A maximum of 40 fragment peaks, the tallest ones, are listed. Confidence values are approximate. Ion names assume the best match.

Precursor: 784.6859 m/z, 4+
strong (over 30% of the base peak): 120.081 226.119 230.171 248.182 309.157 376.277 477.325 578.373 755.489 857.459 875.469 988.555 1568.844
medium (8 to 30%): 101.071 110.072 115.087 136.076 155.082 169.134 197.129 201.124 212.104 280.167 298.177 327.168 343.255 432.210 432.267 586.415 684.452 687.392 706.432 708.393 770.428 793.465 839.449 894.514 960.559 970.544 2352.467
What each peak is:
376.277: y1
477.325: y2
578.373: y3
706.432: y4
793.465: y5
894.514: y6
432.267: b2
687.392: b5
875.469: b7
988.555: b8
770.428: b6-H2O
857.459: b7-H2O
970.544: b8-H2O
960.559: a8
280.167: int SLP-H2O
298.177: int SLP
309.157: int PQT-H2O
327.168: int PQT
101.071: immonium Q
230.171: cleaved tag
Best match: [+229.1629]-TTPSATSLPQTVVMTSPVTLTSQTTK[+229.1629] (prob. 90%)
Elemental formula: C130[13C]8H237N31[15N]2O46S
Cleavages seen: 10 of 25
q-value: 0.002
Taxon: Homo sapiens
Observed mass: 3134.714 Da
Residues the ladder does not order: T1-T2, P3-A5, T6-S7, P9-L20

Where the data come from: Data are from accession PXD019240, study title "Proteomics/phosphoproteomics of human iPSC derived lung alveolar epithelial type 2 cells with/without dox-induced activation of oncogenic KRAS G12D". The sample is from Homo sapiens. Proteins were cut into peptides with trypsin. MS instrument: Q Exactive HF-X. Fragment peaks have been charge-reduced to 1+ wherever their charge could be determined.